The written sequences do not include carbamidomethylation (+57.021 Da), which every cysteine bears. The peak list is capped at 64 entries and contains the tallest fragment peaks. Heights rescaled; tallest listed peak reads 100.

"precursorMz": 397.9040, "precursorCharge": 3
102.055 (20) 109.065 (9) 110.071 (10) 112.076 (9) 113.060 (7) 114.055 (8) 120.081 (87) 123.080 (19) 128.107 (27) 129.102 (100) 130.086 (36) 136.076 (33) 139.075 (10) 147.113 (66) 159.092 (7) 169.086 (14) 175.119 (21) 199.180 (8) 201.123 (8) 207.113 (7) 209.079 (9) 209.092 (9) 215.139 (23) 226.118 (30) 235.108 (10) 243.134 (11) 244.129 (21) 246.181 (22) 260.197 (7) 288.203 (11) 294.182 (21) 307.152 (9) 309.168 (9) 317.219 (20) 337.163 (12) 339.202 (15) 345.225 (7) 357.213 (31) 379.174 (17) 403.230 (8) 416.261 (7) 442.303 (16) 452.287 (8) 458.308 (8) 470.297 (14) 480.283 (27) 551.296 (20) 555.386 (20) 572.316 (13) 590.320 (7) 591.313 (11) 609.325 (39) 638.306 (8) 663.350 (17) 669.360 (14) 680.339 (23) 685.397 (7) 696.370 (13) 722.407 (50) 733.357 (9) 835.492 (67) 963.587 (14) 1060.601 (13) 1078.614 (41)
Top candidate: IDKLIEYAVK, very high
Molecular formula: C56H94N12O16
Error: -0.8 ppm
Intensity explained: 57%
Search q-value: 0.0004
Residues the ladder does not order: none
Labelled peaks:
129.102 y1-H2O
835.492 y7
147.113 y1
722.407 y6
1078.614 y9
609.325 y5
130.086 y1-NH3
136.076 Imm-Y
357.213 b3
480.283 y4
215.139 IE-CO internal
246.181 y2
244.129 DK internal
317.219 y3
102.055 Imm-E
442.303 a4
339.202 b3-H2O
470.297 b4
963.587 y8
1060.601 y9-H2O
243.134 IE internal
591.313 y5-H2O
235.108 YA internal
201.123 a2
452.287 b4-H2O
207.113 YA-CO internal

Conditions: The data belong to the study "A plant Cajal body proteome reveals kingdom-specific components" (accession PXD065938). The sample material stems from Nicotiana benthamiana. The sample: material: leaf nuclear fractions and isolated Cajal bodies; extract: fluorescence-activated sorted nuclei and particles, crosslink reversed; method: label-free, Orbitrap Exploris 480, top20 HCD; pooled peak list. Enzymatic digestion was performed using trypsin. Peaks come from MaxQuant's processed lists, in which most multiply charged fragments are given as 1+.